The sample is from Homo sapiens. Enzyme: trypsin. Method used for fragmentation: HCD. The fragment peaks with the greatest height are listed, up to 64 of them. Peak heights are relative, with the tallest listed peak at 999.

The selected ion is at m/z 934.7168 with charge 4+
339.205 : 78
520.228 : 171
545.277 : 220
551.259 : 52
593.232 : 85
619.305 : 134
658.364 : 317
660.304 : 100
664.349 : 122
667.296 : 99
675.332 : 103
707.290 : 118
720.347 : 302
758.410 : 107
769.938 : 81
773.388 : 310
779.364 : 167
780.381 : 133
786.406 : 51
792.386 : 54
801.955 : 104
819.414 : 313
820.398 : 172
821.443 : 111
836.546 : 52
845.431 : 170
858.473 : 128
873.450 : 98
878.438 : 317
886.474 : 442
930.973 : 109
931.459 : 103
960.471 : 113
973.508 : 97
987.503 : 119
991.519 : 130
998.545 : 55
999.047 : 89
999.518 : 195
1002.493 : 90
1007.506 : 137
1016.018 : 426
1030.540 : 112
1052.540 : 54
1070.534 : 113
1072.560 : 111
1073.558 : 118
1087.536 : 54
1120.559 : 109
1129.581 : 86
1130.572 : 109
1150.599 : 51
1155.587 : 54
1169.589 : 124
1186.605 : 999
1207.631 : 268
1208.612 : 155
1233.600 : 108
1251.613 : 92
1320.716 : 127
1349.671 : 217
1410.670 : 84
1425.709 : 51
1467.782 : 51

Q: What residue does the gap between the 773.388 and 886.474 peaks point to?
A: The separation is 113.086, consistent with leucine or isoleucine (L/I) at residue mass 113.084.

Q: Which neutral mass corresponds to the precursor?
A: Applying (m/z − 1.00728) × 4 yields 3734.838 Da.

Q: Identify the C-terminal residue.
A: Arginine, R.

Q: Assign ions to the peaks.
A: y4 (520.228), y5 (619.305), y6 (720.347), y7 (819.414), y10²⁺ (545.277), y11 (1186.605), y12 (1349.671), y12²⁺ (675.332), y16²⁺ (930.973), y17²⁺ (987.503), y18²⁺ (1016.018), y19²⁺ (1072.560), y20²⁺ (1129.581), y25²⁺ (1425.709), y32³⁺ (1207.631), b6 (660.304), b7 (773.388), b8 (886.474), y11-NH3 (1169.589), y14-NH3²⁺ (792.386), y18-NH3²⁺ (1007.506), y20-H2O²⁺ (1120.559), b3-H2O (339.205), b10-H2O (1052.540), a8 (858.473)

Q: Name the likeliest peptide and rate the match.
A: DLKN(+0.98)GMIIPSMYNNLGLFINHYPNGVVTVNC(+57.02)AR [confident, 99%]

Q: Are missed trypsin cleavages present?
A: Yes, 1; the enzyme did not cut after K3.

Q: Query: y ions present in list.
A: y4, y5, y6, y7, y10, y11, y12, y16, y17, y18, y19, y20, y25 and y32.

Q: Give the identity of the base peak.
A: The peak at m/z 1186.605 is the ion y11, which here means the last 11 residues (PNGVVTVNCAR), charge 1+.

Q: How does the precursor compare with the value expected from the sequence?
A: The calculated m/z equals 934.7166; accordingly, the error equals +0.3 ppm.